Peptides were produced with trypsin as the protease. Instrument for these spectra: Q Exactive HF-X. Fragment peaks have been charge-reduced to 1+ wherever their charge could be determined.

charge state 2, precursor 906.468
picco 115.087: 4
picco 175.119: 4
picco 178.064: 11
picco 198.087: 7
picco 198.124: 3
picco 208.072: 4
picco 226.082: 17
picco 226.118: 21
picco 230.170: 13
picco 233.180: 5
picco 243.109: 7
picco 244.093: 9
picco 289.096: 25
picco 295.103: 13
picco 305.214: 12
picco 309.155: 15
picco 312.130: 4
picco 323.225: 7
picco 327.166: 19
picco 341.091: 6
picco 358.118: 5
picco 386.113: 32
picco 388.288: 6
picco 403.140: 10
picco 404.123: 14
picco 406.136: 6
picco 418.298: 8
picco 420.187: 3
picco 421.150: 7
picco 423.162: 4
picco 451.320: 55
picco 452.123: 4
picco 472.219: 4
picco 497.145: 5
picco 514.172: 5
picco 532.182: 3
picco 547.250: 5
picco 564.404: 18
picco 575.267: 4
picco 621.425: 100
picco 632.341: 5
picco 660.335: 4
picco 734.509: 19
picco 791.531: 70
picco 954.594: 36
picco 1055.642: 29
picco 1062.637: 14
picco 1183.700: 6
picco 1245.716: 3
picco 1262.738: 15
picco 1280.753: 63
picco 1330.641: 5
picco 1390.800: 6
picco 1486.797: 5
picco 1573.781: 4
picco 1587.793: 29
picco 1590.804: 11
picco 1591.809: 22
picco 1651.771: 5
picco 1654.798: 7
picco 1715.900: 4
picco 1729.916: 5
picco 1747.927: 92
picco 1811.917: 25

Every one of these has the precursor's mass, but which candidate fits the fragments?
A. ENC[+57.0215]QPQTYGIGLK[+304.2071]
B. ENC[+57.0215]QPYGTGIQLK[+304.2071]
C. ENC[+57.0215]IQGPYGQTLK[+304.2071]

(A)

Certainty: 99%
Fragment assignments: 451.320 = y1+; 564.404 = y2+; 621.425 = y3+; 734.509 = y4+; 791.531 = y5+; 954.594 = y6+; 1055.642 = y7+; 1183.700 = y8+; 1280.753 = y9+; 244.093 = b2+; 404.123 = b3+; 532.182 = b4+; 1262.738 = y9-H2O+; 1390.800 = y10-H2O+; 226.082 = b2-H2O+; 386.113 = b3-H2O+; 514.172 = b4-H2O+; 1811.917 = p+; 198.124 = int QP-CO; 226.118 = int QP; 289.096 = int C[+57.0215]Q; 309.155 = int PQT-H2O; 327.166 = int PQT; 403.140 = int NC[+57.0215]Q; 547.250 = int PQTYG; 660.335 = int PQTYGI; 305.214 = whole tag